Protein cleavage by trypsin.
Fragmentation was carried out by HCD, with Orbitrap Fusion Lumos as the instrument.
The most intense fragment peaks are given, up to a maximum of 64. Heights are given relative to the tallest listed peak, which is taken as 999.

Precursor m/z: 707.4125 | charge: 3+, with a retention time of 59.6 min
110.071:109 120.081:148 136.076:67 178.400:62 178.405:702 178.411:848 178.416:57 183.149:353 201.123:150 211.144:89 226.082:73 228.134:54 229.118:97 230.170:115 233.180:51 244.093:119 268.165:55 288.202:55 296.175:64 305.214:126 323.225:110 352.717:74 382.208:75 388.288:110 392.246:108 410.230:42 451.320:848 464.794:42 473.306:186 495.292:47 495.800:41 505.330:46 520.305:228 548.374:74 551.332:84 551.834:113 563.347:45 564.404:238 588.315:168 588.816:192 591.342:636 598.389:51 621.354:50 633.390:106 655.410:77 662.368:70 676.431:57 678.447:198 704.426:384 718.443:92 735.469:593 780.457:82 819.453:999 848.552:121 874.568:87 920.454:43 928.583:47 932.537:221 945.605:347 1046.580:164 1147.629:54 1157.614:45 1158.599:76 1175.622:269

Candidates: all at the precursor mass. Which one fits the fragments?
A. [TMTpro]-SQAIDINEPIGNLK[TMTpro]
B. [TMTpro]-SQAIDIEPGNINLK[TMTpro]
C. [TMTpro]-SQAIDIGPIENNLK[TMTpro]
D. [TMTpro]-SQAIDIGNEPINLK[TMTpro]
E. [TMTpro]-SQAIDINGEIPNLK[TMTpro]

Choice A ([TMTpro]-SQAIDINEPIGNLK[TMTpro]). For the b and y ions, the match counts are 15 for A, 9 for B, 9 for C, 9 for D and 10 for E.

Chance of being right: 0.99
Peaks accounted for: 183.15 -> PI-CO internal; 201.12 -> ID-CO internal; 211.14 -> PI internal; 226.08 -> NE-H2O internal; 228.13 -> IN internal; 229.12 -> ID internal; 244.09 -> NE internal; 268.17 -> PIG internal; 305.21 -> cleaved tag; 382.21 -> PIGN internal; 392.25 -> b1; 451.32 -> y1; 464.79 -> y6-NH3++; 473.31 -> y6++; 495.29 -> PIGNL internal; 520.31 -> b2; 563.35 -> a3; 564.40 -> y2; 591.34 -> b3; 676.43 -> a4; 678.45 -> y3; 704.43 -> b4; 718.44 -> y4-NH3; 735.47 -> y4; 819.45 -> b5; 848.55 -> y5; 928.58 -> y6-NH3; 932.54 -> b6; 945.61 -> y6; 1046.58 -> b7; 1147.63 -> a8; 1157.61 -> b8-H2O; 1158.60 -> b8-NH3; 1175.62 -> b8